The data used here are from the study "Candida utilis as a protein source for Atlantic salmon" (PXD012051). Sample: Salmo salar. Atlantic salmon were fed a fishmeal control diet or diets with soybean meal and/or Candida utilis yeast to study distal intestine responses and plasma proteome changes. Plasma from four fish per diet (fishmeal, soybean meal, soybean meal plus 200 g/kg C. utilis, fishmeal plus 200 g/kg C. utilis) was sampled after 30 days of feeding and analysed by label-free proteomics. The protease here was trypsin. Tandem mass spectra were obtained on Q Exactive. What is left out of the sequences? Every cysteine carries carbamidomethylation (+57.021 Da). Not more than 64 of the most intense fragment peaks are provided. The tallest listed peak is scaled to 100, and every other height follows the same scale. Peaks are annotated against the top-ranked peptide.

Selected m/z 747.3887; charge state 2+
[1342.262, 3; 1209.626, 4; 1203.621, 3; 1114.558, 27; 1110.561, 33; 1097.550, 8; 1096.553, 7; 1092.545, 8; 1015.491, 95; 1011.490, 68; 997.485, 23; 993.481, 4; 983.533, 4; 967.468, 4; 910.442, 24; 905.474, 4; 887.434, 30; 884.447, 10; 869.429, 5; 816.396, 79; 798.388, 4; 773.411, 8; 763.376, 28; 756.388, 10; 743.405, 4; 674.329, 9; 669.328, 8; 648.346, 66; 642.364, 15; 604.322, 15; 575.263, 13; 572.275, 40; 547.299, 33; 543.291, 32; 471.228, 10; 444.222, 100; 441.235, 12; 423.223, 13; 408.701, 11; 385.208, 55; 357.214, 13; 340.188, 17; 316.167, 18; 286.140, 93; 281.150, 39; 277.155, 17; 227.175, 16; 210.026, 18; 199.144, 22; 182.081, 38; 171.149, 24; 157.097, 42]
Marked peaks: y(1)+ 182.081; y(2)+ 281.150; b(4)+ 471.228; b(5)+ 572.275; b(6)+ 669.328; b(7)+ 816.396; b(8)+ 887.434; b(9)+ 1015.491; b(10)+ 1114.558; y(8)-NH3+ 905.474; b(7)-H2O+ 798.388; b(8)-H2O+ 869.429; b(9)-H2O+ 997.485; b(10)-H2O+ 1096.553; int. PFA 316.167; int. PEL 340.188; int. PELT 441.235; int. PFAQ 444.222; int. PFAQV 543.291; int. PFAQVV 642.364; b(10)-H2O+ 13C 1097.550
Plausible peptides:
1. MPELTPFAQVVVY: 98%
Modified residues: none; Intensity explained: 47%; Bond coverage: 9 of 12; Termini: one end was not made by the enzyme